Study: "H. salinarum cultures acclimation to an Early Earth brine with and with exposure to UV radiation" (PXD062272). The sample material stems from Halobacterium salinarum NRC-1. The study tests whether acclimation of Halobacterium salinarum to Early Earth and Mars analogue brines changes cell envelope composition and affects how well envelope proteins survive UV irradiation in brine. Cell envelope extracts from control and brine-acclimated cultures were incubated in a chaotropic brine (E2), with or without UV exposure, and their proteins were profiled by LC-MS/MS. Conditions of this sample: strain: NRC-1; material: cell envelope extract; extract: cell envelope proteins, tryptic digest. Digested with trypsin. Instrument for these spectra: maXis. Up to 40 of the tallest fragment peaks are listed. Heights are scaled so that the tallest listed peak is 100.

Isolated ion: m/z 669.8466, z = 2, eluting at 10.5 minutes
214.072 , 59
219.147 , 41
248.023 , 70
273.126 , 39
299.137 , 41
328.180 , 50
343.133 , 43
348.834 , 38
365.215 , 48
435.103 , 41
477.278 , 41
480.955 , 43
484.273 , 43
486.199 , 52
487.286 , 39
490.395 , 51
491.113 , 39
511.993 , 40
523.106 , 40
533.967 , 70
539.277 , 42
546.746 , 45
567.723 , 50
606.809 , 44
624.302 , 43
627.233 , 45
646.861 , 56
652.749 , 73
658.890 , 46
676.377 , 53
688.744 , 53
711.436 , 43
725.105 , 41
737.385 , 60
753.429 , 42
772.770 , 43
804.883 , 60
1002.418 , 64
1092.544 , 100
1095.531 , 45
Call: FVGQSGSSIVETK 60%; or other 40%
Annotated peaks: 676.377: y6 | 1092.544: y11 | 219.147: a2